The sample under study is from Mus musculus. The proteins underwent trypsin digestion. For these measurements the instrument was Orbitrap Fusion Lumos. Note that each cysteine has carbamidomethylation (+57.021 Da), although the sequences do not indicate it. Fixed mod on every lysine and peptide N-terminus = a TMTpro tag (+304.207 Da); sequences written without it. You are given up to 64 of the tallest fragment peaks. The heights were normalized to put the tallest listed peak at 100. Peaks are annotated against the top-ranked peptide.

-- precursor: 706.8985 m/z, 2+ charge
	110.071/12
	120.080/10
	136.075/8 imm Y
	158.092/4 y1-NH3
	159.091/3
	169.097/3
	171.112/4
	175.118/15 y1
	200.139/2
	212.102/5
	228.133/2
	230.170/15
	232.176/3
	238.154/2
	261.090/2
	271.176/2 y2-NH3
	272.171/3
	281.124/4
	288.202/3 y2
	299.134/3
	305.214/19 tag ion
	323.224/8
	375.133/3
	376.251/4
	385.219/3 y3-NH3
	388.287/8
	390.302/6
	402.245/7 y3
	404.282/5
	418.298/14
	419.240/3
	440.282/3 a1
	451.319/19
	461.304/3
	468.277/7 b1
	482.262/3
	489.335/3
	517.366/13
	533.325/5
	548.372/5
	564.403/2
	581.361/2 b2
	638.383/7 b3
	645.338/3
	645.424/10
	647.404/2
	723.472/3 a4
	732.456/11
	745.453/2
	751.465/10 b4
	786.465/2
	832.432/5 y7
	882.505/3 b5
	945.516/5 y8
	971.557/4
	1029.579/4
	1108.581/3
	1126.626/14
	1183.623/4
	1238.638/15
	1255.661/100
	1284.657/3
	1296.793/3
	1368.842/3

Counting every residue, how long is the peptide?
Length: 9 residues.

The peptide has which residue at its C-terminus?
Arginine, symbol R.

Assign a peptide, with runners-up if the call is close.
{"YLGLMENLR": "near certain, 99%"}

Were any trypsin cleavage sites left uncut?
No.

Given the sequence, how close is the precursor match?
theoretical_mz=706.8982; error=+0.4 ppm.